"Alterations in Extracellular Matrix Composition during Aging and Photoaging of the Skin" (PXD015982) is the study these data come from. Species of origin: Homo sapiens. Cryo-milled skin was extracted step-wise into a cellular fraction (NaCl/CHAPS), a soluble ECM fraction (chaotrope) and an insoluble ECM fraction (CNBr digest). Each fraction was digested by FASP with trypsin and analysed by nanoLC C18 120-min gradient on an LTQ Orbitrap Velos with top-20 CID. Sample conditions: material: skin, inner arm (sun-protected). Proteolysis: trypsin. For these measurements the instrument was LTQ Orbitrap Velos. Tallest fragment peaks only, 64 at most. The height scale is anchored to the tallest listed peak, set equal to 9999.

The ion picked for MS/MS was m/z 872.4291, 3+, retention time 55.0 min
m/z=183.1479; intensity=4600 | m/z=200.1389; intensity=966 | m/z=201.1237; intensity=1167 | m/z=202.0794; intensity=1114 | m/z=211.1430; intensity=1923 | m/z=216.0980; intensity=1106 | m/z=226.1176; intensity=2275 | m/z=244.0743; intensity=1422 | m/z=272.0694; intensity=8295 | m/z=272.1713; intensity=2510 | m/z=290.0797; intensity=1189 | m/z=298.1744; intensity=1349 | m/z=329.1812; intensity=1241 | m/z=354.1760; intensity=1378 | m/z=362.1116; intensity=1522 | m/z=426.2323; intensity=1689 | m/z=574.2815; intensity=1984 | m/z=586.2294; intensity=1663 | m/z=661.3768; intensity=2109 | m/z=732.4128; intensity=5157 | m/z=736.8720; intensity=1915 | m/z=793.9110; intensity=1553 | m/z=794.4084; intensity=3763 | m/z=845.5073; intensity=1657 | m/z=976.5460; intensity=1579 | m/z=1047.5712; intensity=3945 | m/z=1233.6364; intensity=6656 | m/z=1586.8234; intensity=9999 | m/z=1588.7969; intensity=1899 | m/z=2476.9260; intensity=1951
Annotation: y2+ +PR at 272.1713; y5+ +NFK at 661.3768; y6+ +A at 732.4128; y7+ +L at 845.5073; y8+ +M at 976.5460; y9+ +A at 1047.5712; y11+ +GE at 1233.6364; y14+ +PQQ at 1586.8234; y14++ at 793.9110; b2+ +EC(cam) at 290.0797; y13-NH3++ at 736.8720; b2-H2O+ at 272.0694; b5-H2O+ at 586.2294; int(IP-CO) at 183.1479; int(LS) at 201.1237; int(IP) at 211.1430; int(SQ) at 216.0980; int(QP) at 226.1176; int(PLS) at 298.1744; int(LSQ) at 329.1812; int(QPQ) at 354.1760; int(C(cam)SN) at 362.1116; int(PLSQ) at 426.2323
Ranked matches:
#1 EC(cam)SNIPLSQPQQGEAMLANFKPR, 0.90
Formula: C111H179N33O36S2
Mass error: +0.9 ppm
Intensity explained: 84%
Bond coverage: 9 of 22
Source protein: Gigaxonin (GAN, Q9H2C0)
Position in protein: 247-269
Species: Homo sapiens
Neutral mass: 2614.265 Da
Residues whose order the peaks leave open: E1-C2, S3-Q9, P10-Q12, G13-E14, N19-K21, P22-R23